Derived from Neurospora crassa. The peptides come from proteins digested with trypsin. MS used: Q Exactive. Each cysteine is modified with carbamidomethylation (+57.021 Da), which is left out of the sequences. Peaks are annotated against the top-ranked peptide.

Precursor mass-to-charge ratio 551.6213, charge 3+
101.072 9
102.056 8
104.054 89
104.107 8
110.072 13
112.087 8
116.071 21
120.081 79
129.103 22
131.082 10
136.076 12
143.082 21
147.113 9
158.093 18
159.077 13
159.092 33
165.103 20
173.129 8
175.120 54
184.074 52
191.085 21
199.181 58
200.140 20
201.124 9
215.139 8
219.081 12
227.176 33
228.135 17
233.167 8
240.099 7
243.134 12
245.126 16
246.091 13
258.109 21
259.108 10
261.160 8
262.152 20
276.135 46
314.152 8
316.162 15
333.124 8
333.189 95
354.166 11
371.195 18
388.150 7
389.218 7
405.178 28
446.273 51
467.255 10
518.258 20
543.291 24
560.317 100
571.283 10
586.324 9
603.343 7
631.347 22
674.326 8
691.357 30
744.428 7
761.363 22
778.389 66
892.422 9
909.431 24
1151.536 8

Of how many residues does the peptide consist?
Length: 14 residues.

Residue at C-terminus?
It is arginine (R).

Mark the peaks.
y1+ +R 175.120, y2+ +S 262.152, y3+ +A 333.189, y4+ +I 446.273, y5+ +N 560.317, y6+ +M 691.357, y7+ +S 778.389, y8+ +M 909.431, b2+ +LL 227.176, b5+ +FQE 631.347, b6+ +L 744.428, y1-NH3+ 158.093, y2-NH3+ 245.126, y3-NH3+ 316.162, y5-NH3+ 543.291, y6-NH3+ 674.326, y7-NH3+ 761.363, a2+ 199.181, internal AS-CO 131.082, internal AS 159.077, internal MS-CO 191.085, internal NI-CO 200.140, internal EL-CO 215.139, internal MS 219.081, internal NI 228.135, internal LF-CO 233.167, internal QE-H2O 240.099, internal EL 243.134, internal MN 246.091, internal QE 258.109, internal LF 261.160, internal FQ 276.135, internal SMN 333.124, internal QEL 371.195, internal LFQ 389.218, internal FQE 405.178, Q immonium 101.072, E immonium 102.056, M immonium 104.054, R-NH3 immonium 112.087, F immonium 120.081

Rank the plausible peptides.
LLFQELMSMNIASR - 99%

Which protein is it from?
DNA-directed RNA polymerase subunit beta (NCU05120, Q7RYF4), residues 1263 to 1276.

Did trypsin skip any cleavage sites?
No.